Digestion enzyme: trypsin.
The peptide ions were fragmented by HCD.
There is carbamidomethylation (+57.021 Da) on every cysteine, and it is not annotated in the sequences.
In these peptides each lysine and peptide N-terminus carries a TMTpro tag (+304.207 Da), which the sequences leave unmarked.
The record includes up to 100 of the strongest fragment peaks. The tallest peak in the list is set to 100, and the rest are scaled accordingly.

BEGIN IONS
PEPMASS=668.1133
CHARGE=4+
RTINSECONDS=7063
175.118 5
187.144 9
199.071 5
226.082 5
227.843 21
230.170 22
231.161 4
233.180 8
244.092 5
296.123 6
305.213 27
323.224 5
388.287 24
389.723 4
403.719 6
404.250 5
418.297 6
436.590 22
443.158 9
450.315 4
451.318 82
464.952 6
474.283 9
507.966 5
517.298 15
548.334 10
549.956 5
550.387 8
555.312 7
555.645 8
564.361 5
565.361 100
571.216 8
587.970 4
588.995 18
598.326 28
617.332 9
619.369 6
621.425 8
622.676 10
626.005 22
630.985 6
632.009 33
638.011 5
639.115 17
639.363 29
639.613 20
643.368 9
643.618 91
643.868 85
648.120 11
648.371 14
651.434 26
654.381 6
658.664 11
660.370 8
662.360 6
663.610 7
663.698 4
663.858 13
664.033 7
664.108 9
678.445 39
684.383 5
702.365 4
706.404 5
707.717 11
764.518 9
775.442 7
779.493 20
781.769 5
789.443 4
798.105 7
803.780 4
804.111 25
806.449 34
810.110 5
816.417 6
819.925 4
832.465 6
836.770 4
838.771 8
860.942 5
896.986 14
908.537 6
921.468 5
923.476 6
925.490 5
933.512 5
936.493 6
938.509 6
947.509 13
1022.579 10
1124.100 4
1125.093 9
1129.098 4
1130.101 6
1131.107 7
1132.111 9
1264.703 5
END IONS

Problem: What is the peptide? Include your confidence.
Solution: RESEKS(+79.97)LENETLNK
Probability correct: 90%
Competing matches: RES(+79.97)EKSLENETLNK - 5%

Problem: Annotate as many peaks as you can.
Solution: 451.318: y1; 565.361: y2; 678.445: y3; 779.493: y4; 908.537: y5; 1022.579: y6; 1264.703: y8; 231.161: b1(2+); 403.719: b4(2+); 549.956: b8(3+); 587.970: b9(3+); 630.985: b10(3+); 702.365: b12(3+); 548.334: y2-NH3; 654.381: b6-H3PO4(2+); 775.442: b8-H3PO4(2+); 832.465: b9-H3PO4(2+); 896.986: b10-H3PO4(2+); 947.509: b11-H3PO4(2+); 643.618: parent-H3PO4(4+); 663.610: parent-H2O(4+); 663.858: parent-NH3(4+); 305.213: tag ion; 643.868: parent-H3PO4(4+) 13C; 664.108: parent-NH3(4+) 13C